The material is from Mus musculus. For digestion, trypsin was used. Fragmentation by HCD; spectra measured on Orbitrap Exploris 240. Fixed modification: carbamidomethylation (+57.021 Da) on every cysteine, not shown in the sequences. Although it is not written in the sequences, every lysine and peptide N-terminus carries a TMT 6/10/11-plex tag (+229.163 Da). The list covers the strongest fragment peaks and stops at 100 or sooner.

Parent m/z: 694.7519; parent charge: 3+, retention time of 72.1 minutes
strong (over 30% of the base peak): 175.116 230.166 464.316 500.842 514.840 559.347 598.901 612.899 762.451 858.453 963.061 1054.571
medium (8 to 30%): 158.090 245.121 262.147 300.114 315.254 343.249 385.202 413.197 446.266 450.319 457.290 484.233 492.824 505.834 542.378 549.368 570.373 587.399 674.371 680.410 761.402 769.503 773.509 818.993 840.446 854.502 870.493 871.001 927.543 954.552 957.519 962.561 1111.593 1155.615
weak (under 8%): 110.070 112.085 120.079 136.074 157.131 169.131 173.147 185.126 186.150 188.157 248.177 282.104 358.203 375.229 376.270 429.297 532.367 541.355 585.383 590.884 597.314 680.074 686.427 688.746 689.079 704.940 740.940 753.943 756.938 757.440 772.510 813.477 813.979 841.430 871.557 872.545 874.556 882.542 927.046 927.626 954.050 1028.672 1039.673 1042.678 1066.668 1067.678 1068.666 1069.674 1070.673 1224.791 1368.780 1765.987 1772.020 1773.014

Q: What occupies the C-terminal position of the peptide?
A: Arginine [R].

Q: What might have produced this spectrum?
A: LNLKTPVPSDIAISR
Match probability: 0.99

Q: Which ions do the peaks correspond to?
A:
m/z 112.085: immonium R-NH3
m/z 157.131: int IA-CO
m/z 158.090: y1-NH3+
m/z 175.116: y1+
m/z 185.126: int IA
m/z 230.166: cleaved tag
m/z 245.121: y2-NH3+
m/z 262.147: y2+
m/z 282.104: int PSD-H2O
m/z 300.114: int PSD
m/z 315.254: a1+
m/z 343.249: b1+
m/z 358.203: y3-NH3+
m/z 375.229: y3+
m/z 413.197: int PSDI
m/z 429.297: a2+
m/z 446.266: y4+
m/z 457.290: b2+
m/z 464.316: b4++
m/z 484.233: int PSDIA
m/z 505.834: b5-H2O++
m/z 514.840: b5++
m/z 542.378: a3+
m/z 559.347: y5+
m/z 570.373: b3+
m/z 585.383: int NLK
m/z 597.314: int PSDIAI
m/z 612.899: b7++
m/z 674.371: y6+
m/z 686.427: int NLKT
m/z 688.746: p-H2O+++
m/z 689.079: p-NH3+++
m/z 704.940: b9++
m/z 753.943: b10-NH3++
m/z 756.938: y12++
m/z 757.440: y12++ 13C
m/z 761.402: y7+
m/z 762.451: b10++
m/z 813.477: y13++
m/z 813.979: y13++ 13C
m/z 818.993: b11++
m/z 840.446: y8-H2O+
m/z 841.430: y8-NH3+
m/z 858.453: y8+
m/z 870.493: y14++
m/z 871.001: y14++ 13C
m/z 927.626: b4+
m/z 957.519: y9+
m/z 1028.672: b5+
m/z 1054.571: y10+
m/z 1155.615: y11+
m/z 1224.791: b7+

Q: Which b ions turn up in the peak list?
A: b1, b2, b3, b4, b5, b7, b9, b10 and b11.

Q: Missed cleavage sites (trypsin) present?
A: 1 found, after K4.

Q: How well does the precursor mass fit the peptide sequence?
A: The m/z should be 694.7611 in theory, so the error is -13.2 ppm.

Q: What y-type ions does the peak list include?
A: y1, y2, y3, y4, y5, y6, y7, y8, y9, y10, y11, y12, y13 and y14.